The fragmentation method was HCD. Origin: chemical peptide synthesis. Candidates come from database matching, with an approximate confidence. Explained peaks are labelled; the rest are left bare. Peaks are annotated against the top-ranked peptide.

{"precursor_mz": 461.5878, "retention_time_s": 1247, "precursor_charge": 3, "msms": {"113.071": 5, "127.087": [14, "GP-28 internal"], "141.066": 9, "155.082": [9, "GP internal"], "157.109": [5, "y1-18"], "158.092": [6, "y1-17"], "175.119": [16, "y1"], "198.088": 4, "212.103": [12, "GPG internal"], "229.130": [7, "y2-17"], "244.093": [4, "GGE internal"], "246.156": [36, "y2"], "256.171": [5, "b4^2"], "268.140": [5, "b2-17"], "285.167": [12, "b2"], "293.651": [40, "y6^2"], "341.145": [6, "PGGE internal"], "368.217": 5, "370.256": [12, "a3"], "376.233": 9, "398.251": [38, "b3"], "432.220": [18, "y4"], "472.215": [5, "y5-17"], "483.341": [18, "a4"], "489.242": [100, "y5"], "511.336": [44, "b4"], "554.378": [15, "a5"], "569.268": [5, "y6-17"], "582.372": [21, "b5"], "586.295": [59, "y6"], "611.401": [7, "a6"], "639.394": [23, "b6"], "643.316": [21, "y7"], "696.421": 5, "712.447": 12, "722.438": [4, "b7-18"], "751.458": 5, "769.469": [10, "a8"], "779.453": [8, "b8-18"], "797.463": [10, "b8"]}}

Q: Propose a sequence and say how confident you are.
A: RQLLAGTGPGGEAR
Confidence in the match: 0.99
Could also be: n/a